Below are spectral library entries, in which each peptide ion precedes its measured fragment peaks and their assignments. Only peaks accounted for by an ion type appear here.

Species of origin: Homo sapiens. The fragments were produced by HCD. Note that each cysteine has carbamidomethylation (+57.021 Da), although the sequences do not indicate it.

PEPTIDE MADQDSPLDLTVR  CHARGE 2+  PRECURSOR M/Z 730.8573
(175.090,255) <a2>,
(175.119,184) <y1>,
(203.085,273) <b2>,
(244.093,218) <int DQ>,
(274.188,37) <y2>,
(318.112,200) <b3>,
(359.119,115) <int DQD>,
(375.236,127) <y3>,
(407.249,36) <y7^2>,
(430.158,45) <int ADQD>,
(488.319,370) <y4>,
(561.197,37) <b5>,
(603.349,150) <y5>,
(716.426,108) <y6>,
(722.353,32) <precursor-NH3^2>,
(813.484,999) <y7>,
(900.514,656) <y8>,
(1015.542,656) <y9>,
(1126.575,108) <y10-NH3>,
(1143.605,144) <y10>,
(1258.637,233) <y11>
Probability: 0.99